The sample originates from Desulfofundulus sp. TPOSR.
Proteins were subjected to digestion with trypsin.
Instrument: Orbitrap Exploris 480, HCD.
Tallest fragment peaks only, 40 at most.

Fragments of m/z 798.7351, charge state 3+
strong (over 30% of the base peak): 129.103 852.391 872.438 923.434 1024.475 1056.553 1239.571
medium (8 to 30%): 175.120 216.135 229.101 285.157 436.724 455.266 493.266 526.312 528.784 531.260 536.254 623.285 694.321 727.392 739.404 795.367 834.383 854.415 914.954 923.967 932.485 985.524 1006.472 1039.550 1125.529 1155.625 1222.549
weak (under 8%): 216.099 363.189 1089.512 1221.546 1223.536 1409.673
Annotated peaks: y1 (175.120) | y4 (536.254) | y5 (623.285) | y6 (694.321) | y7 (795.367) | y8 (852.391) | y9 (923.434) | y10 (1024.475) | y11 (1125.529) | y12 (1239.571) | y14 (1409.673) | y18++ (932.485) | b5 (531.260) | b7++ (363.189) | b8 (872.438) | b8++ (436.724) | b9 (985.524) | b9++ (493.266) | b10 (1056.553) | b10++ (528.784) | b11 (1155.625) | y8-H2O (834.383) | y10-H2O (1006.472) | y12-H2O (1221.546) | y12-NH3 (1222.549) | y18-NH3++ (923.967) | b3-H2O (285.157) | b8-H2O (854.415) | b10-NH3 (1039.550) | b14-H2O++ (727.392) | internal-NT (216.099) | internal-SK (216.135) | internal-PM (229.101) | internal-PPFI (455.266)
Proposed peptide: SSKPMPPFIAVNTTAGTASEMTR
Est. probability: 0.99
Mods: none
Error: +4.8 ppm
Matched intensity: 89%
Bonds covered: 15 of 22
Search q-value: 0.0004
Protein match: Iron-containing alcohol dehydrogenase (GFC01_00315, A0A6N7IMC2)
Observed mass: 2393.183 Da
Stretches of unproven order: S1-M5, E20-T22